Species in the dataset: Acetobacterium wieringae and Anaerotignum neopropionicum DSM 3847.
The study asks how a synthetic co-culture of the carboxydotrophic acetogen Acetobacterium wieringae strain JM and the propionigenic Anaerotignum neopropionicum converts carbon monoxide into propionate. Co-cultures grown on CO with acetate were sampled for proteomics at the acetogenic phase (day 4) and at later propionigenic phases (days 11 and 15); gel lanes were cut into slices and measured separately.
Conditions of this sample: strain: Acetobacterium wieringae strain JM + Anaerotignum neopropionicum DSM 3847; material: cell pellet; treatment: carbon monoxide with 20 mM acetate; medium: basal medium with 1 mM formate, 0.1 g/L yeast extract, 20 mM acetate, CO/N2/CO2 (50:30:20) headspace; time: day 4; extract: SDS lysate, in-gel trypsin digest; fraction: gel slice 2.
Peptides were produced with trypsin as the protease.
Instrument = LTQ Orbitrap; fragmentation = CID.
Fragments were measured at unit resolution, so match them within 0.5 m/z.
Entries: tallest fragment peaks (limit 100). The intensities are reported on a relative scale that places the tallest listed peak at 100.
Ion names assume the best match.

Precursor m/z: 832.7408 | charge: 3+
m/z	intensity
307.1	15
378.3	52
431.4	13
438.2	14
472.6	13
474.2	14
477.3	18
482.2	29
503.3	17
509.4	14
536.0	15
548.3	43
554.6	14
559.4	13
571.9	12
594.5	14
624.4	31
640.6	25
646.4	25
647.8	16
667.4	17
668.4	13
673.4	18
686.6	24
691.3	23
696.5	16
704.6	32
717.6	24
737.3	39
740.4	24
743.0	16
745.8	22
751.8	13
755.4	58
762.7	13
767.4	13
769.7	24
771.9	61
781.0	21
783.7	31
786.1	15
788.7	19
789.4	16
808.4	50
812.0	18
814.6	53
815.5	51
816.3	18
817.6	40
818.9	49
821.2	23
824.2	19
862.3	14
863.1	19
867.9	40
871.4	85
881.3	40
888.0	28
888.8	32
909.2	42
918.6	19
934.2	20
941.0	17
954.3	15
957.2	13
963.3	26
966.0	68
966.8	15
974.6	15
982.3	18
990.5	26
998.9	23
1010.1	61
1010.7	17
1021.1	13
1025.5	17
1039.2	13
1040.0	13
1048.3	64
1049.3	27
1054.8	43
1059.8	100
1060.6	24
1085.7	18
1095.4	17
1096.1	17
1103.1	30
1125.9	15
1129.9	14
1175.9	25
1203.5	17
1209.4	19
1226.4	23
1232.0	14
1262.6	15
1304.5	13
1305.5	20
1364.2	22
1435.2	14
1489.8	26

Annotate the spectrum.
307.1 y2
378.3 y3
477.3 y4
548.3 y5
1209.4 y11
771.9 y14++
871.4 y16++
998.9 y19++
1048.3 y20++
755.4 b8
867.9 b17++
918.6 b18++
1010.7 b20++
1059.8 b21++
1175.9 b23++
624.4 b7-H2O
737.3 b8-H2O
808.4 b9-H2O
966.0 b19-H2O++

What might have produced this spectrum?
SLAEVAAIAQDFADNM[+15.9949]ATIAVAC[+57.0215]K [99%]

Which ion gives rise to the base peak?
The ion b21++ gives the peak at m/z 1059.8; it corresponds to the first 21 residues (SLAEVAAIAQDFADNMATIAV), charge 2+.

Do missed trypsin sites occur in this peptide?
No missed cleavages.

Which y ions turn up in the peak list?
y2, y3, y4, y5, y11, y14, y16, y19 and y20.

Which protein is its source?
Dihydroxyacetone kinase subunit DhaK (FXB42_14125, A0A5D0WIP3, Acetobacterium wieringae), residues 171 to 194.